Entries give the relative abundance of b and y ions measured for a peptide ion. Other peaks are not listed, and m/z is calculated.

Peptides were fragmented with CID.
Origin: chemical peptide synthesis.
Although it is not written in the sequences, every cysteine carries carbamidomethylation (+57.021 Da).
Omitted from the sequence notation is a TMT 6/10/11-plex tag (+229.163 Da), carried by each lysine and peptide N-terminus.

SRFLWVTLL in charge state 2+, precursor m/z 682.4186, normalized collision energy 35
245.186 : 30 = y2
346.234 : 10 = y3
367.232 : 20 = b4++
460.271 : 150 = b5++
473.303 : 20 = b2
509.805 : 210 = b6++
524.321 : 10 = y8++
560.329 : 1000 = b7++
616.871 : 810 = b8++
620.372 : 20 = b3
631.381 : 10 = y5
733.456 : 60 = b4
891.534 : 10 = y7
919.535 : 100 = b5
1018.604 : 210 = b6
1119.651 : 150 = b7
1232.735 : 20 = b8

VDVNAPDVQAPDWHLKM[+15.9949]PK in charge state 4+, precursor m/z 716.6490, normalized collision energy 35
329.239 : 20 = b1
376.276 : 10 = y1
409.926 : 10 = y6+++
444.266 : 40 = b2
471.953 : 110 = y7+++
473.328 : 80 = y2
489.315 : 60 = y4++
542.646 : 110 = y9+++
543.334 : 180 = b3
545.857 : 70 = y5++
566.325 : 50 = y10+++
609.011 : 30 = y11+++
614.386 : 50 = y6++
620.364 : 250 = y3
642.034 : 160 = y12+++
657.377 : 130 = b4
707.426 : 40 = y7++
728.414 : 400 = b5
736.406 : 10 = y15+++
748.744 : 50 = b16+++
764.939 : 20 = y8++
797.756 : 100 = b17+++
807.444 : 10 = y17+++
813.466 : 1000 = y9++
848.984 : 320 = y10++
887.442 : 30 = b14++
913.013 : 150 = y11++
940.494 : 180 = b7
943.984 : 30 = b15++
962.548 : 40 = y12++
1020.061 : 40 = y13++
1039.562 : 60 = b8
1068.587 : 60 = y14++
1167.621 : 30 = b9
1238.658 : 60 = b10
1450.738 : 10 = b12

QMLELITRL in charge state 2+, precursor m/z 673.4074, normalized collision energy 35
288.203 : 20 = y2
358.229 : 320 = b1
389.251 : 70 = y3
429.276 : 60 = y7++
489.269 : 240 = b2
494.797 : 10 = y8++
502.335 : 180 = y4
602.353 : 250 = b3
607.860 : 1000 = b8++
615.419 : 650 = y5
731.396 : 990 = b4
744.461 : 210 = y6
844.480 : 590 = b5
857.545 : 260 = y7
957.564 : 450 = b6
988.586 : 500 = y8
1058.612 : 130 = b7